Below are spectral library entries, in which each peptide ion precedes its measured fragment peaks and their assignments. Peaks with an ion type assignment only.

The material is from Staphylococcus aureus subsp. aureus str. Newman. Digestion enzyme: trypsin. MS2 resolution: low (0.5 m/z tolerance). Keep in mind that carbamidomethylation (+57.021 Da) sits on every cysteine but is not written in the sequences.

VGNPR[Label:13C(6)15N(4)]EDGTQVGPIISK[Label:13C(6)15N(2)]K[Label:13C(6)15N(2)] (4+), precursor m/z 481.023
379.8 (60) y7^2
463.5 (110) y13^3
469.2 (114) b9^2
533.0 (140) b10^2
551.2 (346) y15^3
589.1 (561) y16^3
608.2 (999) y17^3
701.6 (53) y6
Certainty: near certain